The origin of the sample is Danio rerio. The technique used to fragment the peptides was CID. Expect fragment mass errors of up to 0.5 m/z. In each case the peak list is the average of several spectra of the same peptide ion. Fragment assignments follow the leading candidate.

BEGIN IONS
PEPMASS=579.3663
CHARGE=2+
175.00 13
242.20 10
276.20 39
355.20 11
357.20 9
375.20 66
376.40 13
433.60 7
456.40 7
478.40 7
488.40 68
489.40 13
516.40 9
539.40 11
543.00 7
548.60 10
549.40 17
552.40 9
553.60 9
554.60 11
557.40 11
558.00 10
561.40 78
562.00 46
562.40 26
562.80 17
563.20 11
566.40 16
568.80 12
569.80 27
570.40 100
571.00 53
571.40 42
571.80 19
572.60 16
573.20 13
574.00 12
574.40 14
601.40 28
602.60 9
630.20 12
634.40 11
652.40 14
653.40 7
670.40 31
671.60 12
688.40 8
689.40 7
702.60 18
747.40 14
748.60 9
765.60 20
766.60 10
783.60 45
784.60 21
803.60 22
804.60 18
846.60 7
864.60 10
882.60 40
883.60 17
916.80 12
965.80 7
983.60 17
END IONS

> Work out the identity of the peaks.
m/z 175.00: y1 +R
m/z 276.20: y2 +T
m/z 375.20: y3 +V
m/z 488.40: y4 +L
m/z 601.40: y5 +L
m/z 702.60: y6 +T
m/z 803.60: y7 +T
m/z 242.20: b3 +GAI
m/z 355.20: b4 +L
m/z 456.40: b5 +T
m/z 557.40: b6 +T
m/z 670.40: b7 +L
m/z 783.60: b8 +L
m/z 882.60: b9 +V
m/z 983.60: b10 +T
m/z 539.40: b6-H2O
m/z 652.40: b7-H2O
m/z 765.60: b8-H2O
m/z 864.60: b9-H2O
m/z 965.80: b10-H2O
m/z 570.40: parent-H2O²⁺
m/z 376.40: y3 iso1
m/z 489.40: y4 iso1
m/z 602.60: y5 iso1
m/z 653.40: b7-H2O iso1
m/z 671.60: b7 iso1
m/z 766.60: b8-H2O iso1
m/z 784.60: b8 iso1
m/z 883.60: b9 iso1

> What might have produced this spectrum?
* GAILTTLLVTR (high)

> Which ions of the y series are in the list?
y1, y2, y3, y4, y5, y6 and y7.

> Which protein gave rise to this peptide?
Calcium/calmodulin-dependent protein kinase type II delta 2 chain (camk2d2, Q6DGS3), residues 301 to 311.

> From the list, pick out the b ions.
b3, b4, b5, b6, b7, b8, b9 and b10.